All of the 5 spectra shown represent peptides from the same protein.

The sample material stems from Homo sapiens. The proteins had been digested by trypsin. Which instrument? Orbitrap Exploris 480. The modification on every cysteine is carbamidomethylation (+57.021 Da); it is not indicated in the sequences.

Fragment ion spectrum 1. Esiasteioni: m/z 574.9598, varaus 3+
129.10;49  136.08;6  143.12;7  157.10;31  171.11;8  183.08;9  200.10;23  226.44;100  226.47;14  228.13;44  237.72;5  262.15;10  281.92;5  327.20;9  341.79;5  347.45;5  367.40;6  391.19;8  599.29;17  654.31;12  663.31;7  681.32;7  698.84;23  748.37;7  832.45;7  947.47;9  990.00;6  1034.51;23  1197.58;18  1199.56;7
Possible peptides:
  (carb)-IAVAQYSDDVKVESR	0.85
Fragment ions: a1 129.10, immonium Y 136.08, internal AV-CO 143.12, b1 157.10, internal AV 171.11, internal AQ 200.10, b2 228.13, y2 262.15, b3 327.20, y3 391.19, y10^2 599.29, y11-H2O^2 654.31, y11^2 663.31, y12^2 698.84, y13^2 748.37, y7 832.45, y8 947.47, y9 1034.51, y10 1197.58

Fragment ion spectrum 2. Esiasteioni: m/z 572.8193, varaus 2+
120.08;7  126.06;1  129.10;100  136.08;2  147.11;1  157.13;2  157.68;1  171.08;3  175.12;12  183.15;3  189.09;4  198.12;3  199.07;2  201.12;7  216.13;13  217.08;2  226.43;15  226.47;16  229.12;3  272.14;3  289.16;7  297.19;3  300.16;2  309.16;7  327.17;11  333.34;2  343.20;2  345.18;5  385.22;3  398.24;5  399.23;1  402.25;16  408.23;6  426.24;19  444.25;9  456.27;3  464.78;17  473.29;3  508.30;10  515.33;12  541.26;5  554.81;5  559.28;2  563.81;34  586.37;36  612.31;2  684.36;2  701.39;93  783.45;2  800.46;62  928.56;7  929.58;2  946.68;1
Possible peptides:
  ESKVDAILNR	0.99
Fragment ions: y1 175.12, a2 189.09, internal SK-H2O 198.12, b2-H2O 199.07, internal SK 216.13, b2 217.08, y2-NH3 272.14, y2 289.16, internal DAI 300.16, b3-H2O 327.17, internal KVD 343.20, b3 345.18, y3-NH3 385.22, y3 402.25, b4-H2O 426.24, b4 444.25, y8-NH3^2 456.27, y8^2 464.78, y9^2 508.30, y4 515.33, b5-H2O 541.26, b5 559.28, precursor-H2O^2 563.81, y5 586.37, b6-H2O 612.31, y6-NH3 684.36, y6 701.39, y7 800.46, y8 928.56

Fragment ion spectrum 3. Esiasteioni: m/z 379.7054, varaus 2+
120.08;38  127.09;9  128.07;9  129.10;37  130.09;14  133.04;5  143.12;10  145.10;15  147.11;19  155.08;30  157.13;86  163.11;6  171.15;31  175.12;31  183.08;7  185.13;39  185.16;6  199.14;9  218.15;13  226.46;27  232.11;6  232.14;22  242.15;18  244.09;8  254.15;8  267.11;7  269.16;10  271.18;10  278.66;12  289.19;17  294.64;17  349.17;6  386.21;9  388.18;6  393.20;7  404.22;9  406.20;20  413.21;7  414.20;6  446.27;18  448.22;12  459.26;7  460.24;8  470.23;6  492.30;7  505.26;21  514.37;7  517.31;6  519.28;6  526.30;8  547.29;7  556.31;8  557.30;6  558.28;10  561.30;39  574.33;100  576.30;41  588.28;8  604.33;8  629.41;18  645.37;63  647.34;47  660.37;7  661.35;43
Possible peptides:
  PGVTDAAK	0.99
Fragment ions: a2 127.09, y1-H2O 129.10, y1-NH3 130.09, y1 147.11, b2 155.08, y2 218.15, b3 254.15, y3-H2O 271.18, y3 289.19, y4-H2O 386.21, y4 404.22, b5 470.23, y5 505.26, y6 604.33, y7 661.35

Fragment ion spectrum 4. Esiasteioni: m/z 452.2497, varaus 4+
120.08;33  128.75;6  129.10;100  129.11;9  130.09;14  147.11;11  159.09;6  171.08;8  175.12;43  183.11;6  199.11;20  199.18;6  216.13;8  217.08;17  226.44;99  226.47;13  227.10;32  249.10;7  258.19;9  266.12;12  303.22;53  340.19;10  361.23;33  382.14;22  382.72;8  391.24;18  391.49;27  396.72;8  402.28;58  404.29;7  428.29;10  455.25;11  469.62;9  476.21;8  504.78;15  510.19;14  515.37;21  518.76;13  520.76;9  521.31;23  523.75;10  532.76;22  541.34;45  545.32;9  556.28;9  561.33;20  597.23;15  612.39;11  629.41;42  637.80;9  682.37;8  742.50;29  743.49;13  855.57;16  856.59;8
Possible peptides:
  DEHQSKPEILNLVKR	0.90
Fragment ions: immonium R 129.11, y1 175.12, internal PE-CO 199.11, internal SK 216.13, a2 217.08, internal PE 227.10, y4^2 258.19, internal HQ 266.12, y2 303.22, internal PEI 340.19, y9^3 361.23, b3 382.14, y13^4 391.24, y13^4 13C 391.49, y3 402.28, y7^2 428.29, b8^2 476.21, b4 510.19, y4 515.37, y13^3 521.31, b9-H2O^2 523.75, b9^2 532.76, y9^2 541.34, b5 597.23, y5-NH3 612.39, y5 629.41, b11-NH3^2 637.80, y6 742.50, y7 855.57

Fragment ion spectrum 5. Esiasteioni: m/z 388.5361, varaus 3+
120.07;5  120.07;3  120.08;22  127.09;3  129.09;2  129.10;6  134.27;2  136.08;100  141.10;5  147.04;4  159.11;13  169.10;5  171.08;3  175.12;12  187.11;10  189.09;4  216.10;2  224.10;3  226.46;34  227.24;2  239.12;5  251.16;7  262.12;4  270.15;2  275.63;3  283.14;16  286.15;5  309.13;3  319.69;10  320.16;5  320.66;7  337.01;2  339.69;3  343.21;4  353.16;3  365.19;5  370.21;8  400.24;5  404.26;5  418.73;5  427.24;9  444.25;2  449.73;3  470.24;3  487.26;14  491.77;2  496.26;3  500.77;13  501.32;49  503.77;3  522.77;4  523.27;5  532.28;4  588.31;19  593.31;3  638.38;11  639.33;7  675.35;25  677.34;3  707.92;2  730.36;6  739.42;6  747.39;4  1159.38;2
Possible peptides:
  YFNTHPTKR	0.99
Fragment ions: immonium F 120.08, immonium Y 136.08, y1 175.12, internal NT 216.10, internal TH 239.12, y4^2 251.16, internal FN 262.12, a2 283.14, y5^2 319.69, internal NTH 353.16, y6^2 370.21, y3 404.26, y7-NH3^2 418.73, y7^2 427.24, y8-H2O^2 491.77, y8^2 500.77, y4 501.32, y5 638.38, y6 739.42

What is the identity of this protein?
Collagen alpha-3(VI) chain (COL6A3, P12111).